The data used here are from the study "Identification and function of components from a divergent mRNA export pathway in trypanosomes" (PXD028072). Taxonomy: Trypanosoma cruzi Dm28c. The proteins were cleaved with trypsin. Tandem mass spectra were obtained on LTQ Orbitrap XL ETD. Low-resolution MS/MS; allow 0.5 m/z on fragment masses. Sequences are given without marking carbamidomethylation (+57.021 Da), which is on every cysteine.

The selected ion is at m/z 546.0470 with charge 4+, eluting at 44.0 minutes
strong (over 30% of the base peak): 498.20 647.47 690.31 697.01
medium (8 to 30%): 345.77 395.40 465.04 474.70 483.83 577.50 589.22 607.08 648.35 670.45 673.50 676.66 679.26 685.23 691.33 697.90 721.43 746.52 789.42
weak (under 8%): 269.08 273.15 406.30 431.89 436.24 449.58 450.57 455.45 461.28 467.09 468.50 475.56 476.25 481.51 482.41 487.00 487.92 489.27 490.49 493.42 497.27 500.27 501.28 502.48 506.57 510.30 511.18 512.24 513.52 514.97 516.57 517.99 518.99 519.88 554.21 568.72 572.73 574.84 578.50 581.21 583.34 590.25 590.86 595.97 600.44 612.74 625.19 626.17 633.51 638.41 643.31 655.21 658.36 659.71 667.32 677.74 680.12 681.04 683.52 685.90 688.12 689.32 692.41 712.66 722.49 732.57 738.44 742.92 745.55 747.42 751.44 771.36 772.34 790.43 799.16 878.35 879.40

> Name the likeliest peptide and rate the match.
1. KTFPHLEVVAGNVVTQDQAK (98%)

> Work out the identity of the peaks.
y6^2+ at 345.77, y7^2+ at 395.40, y4 at 461.28, b13^3+ at 465.04, b14^3+ at 498.20, y5 at 589.22, b12^2+ at 647.47, b19^3+ or y19-18^3+ at 679.26, y19^3+ at 685.23, y6 at 690.31, y6 isotope at 691.33, b13^2+ at 697.01, b14^2+ at 746.52, y7 at 789.42, y7 isotope at 790.43

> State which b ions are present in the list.
b12, b13 and b14.

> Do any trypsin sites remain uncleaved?
1 in total, after K1.

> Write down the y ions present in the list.
y4, y5, y6, y7 and y19.

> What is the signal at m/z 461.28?
You are looking at y4 at m/z 461.28, which corresponds to the last 4 residues (DQAK), charge 1+.